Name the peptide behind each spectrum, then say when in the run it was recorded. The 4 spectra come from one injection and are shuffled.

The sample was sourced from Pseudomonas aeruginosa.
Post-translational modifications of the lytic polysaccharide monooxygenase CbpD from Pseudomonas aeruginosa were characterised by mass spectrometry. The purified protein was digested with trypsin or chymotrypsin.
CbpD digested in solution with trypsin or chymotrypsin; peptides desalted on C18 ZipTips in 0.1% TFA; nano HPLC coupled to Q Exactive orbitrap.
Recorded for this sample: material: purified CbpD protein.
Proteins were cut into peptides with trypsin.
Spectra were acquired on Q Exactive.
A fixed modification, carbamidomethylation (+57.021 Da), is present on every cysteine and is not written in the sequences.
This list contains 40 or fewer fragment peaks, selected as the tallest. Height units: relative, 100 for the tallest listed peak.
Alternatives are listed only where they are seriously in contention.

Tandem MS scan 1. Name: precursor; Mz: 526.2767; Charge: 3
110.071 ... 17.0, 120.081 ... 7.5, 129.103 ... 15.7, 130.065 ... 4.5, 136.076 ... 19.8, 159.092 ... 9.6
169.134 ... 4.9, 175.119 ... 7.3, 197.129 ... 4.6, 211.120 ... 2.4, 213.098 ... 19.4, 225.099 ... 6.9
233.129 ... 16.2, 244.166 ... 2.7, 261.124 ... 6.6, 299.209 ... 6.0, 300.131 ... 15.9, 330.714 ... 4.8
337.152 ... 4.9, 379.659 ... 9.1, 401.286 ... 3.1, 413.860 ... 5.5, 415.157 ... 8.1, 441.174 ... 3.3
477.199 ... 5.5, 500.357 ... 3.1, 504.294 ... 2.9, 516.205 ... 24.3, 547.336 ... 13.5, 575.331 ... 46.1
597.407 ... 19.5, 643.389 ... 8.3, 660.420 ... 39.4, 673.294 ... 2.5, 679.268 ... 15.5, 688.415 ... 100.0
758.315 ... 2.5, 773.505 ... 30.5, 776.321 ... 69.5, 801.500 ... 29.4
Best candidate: ARYLALLPYTDSHG (confidence 99%)
Fragment matches: H immonium at 110.071, Y immonium at 136.076, b2-NH3 at 211.120, y2 at 213.098, int. SH at 225.099, int. PY-CO at 233.129, int. PY at 261.124, y3 at 300.131, y7-H2O²⁺ at 379.659, y4 at 415.157, int. TDSH at 441.174, int. PYTD at 477.199, b4 at 504.294, y5 at 516.205, a5 at 547.336, b5 at 575.331, a6 at 660.420, y6 at 679.268, b6 at 688.415, y7-H2O at 758.315, a7 at 773.505, y7 at 776.321, b7 at 801.500
RT: 22.2 min

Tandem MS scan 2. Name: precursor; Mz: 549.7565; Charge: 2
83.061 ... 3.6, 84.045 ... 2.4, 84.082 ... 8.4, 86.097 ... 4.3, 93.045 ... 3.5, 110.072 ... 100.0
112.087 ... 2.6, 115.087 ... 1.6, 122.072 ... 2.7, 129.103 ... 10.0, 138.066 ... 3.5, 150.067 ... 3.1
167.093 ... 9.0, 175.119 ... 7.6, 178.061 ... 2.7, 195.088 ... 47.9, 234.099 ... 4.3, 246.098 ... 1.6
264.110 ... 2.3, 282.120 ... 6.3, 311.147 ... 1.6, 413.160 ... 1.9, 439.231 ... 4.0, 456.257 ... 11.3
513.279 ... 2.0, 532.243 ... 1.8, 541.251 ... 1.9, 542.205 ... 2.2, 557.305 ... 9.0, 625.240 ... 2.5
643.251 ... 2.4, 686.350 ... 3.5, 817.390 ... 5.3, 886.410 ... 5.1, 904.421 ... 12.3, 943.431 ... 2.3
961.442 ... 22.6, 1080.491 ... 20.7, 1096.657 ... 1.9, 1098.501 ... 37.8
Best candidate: HGSMETPPSR (confidence 99%)
Fragment matches: E-H2O immonium at 84.045, H immonium at 110.072, R-NH3 immonium at 112.087, a2 at 167.093, y1 at 175.119, b2 at 195.088, b3-H2O at 264.110, b3 at 282.120, b4 at 413.160, y4-NH3 at 439.231, y4 at 456.257, b5 at 542.205, y5 at 557.305, b6-H2O at 625.240, b6 at 643.251, y6 at 686.350, y7 at 817.390, y8-H2O at 886.410, y8 at 904.421, y9-H2O at 943.431, y9 at 961.442, prec at 1098.501
RT: 12.8 min

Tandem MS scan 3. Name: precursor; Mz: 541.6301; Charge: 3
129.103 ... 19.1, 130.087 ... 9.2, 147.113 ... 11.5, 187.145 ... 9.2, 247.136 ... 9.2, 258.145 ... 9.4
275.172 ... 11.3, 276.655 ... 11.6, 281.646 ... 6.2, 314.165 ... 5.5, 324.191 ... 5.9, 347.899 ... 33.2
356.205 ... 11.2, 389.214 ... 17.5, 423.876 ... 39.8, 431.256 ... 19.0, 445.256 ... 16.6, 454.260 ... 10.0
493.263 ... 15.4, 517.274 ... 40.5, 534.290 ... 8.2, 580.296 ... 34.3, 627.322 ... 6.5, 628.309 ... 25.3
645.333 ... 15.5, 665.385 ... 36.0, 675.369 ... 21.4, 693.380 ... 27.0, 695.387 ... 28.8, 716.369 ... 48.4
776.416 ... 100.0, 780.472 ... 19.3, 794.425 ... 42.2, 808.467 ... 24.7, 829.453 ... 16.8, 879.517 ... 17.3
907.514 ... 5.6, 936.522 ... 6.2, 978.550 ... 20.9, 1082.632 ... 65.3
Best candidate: AQRHSLTLAQGANGAK (confidence 99%)
Fragment matches: y1-H2O at 129.103, y1-NH3 at 130.087, y1 at 147.113, b4²⁺ at 247.136, y3-NH3 at 258.145, y3 at 275.172, b5-H2O²⁺ at 281.646, b3 at 356.205, y4 at 389.214, b8-H2O²⁺ at 445.256, b8²⁺ at 454.260, b4 at 493.263, y6 at 517.274, b5 at 580.296, y7-NH3 at 628.309, y7 at 645.333, a6 at 665.385, b6-H2O at 675.369, b6 at 693.380, y8 at 716.369, y15²⁺ at 776.416, b7 at 794.425, y9 at 829.453, a8 at 879.517, b8 at 907.514, b9 at 978.550
RT: 13.2 min

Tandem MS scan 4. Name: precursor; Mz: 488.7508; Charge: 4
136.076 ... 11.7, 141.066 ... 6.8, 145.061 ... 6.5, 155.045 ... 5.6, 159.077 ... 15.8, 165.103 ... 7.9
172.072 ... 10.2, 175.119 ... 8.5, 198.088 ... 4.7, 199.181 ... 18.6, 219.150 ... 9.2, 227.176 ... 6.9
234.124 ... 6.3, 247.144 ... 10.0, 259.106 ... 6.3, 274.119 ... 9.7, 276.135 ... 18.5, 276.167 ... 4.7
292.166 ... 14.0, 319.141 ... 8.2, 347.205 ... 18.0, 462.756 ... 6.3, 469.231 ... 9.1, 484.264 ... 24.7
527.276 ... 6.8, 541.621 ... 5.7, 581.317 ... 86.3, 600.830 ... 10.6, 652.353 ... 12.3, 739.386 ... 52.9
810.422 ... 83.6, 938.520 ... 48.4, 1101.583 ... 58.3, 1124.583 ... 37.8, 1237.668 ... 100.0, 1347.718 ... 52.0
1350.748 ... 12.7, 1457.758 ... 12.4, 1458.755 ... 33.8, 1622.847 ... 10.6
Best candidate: ASGNFQFVYKASAPHATR (confidence 99%)
Fragment matches: Y immonium at 136.076, b2-H2O at 141.066, int. SG at 145.061, b2 at 159.077, y3-H2O²⁺ at 165.103, int. GN at 172.072, y1 at 175.119, b3-H2O at 198.088, int. FV-CO at 219.150, y4-NH3²⁺ at 234.124, int. FV at 247.144, int. SGN at 259.106, int. FQ at 276.135, y2 at 276.167, int. YK at 292.166, int. GNF at 319.141, y3 at 347.205, y4 at 484.264, y14³⁺ at 541.621, y5 at 581.317, y11²⁺ at 600.830, y6 at 652.353, y7 at 739.386, y8 at 810.422, y9 at 938.520, y10 at 1101.583, y12 at 1347.718, y13-H2O at 1457.758, y13-NH3 at 1458.755, y14 at 1622.847
RT: 17.6 min